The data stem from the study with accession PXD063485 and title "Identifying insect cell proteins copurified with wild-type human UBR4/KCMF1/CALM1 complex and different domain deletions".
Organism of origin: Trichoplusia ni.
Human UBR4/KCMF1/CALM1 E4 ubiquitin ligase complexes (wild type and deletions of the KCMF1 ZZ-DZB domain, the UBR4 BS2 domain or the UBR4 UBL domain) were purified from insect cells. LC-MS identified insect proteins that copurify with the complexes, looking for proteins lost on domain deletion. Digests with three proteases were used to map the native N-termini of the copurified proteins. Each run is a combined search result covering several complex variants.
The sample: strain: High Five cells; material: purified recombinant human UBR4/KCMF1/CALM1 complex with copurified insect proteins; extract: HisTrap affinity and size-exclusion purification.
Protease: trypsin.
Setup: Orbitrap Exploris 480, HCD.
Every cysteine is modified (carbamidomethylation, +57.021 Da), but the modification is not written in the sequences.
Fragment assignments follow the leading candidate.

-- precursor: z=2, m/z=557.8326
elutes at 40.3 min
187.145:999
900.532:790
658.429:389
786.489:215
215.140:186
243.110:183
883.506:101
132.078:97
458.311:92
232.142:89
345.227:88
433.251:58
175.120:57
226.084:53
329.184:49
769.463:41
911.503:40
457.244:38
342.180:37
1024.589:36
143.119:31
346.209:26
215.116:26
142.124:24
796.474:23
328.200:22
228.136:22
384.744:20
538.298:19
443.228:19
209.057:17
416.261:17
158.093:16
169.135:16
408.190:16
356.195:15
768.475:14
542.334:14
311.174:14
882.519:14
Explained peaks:
| m/z | ion |
|---|---|
| 175.120 | y1 |
| 232.142 | y2 |
| 345.227 | y3 |
| 458.311 | y4 |
| 658.429 | y6 |
| 786.489 | y7 |
| 900.532 | y8 |
| 215.140 | b2 |
| 329.184 | b3 |
| 457.244 | b4 |
| 158.093 | y1-NH3 |
| 215.116 | y2-NH3 |
| 328.200 | y3-NH3 |
| 542.334 | y5-NH3 |
| 768.475 | y7-H2O |
| 769.463 | y7-NH3 |
| 384.744 | y7-H2O^2 |
| 882.519 | y8-H2O |
| 883.506 | y8-NH3 |
| 311.174 | b3-H2O |
| 538.298 | b5-H2O |
| 187.145 | a2 |
| 228.136 | internal-IN |
| 243.110 | internal-NQ |
| 342.180 | internal-NQV |
| 356.195 | internal-INQ |
| 443.228 | internal-NQVT |
Proposed peptides:
  TINQVTLLGR 0.99
Elemental formula: C48H87N15O15 | Calculated mass: 1113.6506 Da | Precursor error: +0.0 ppm | Organism: Trichoplusia ni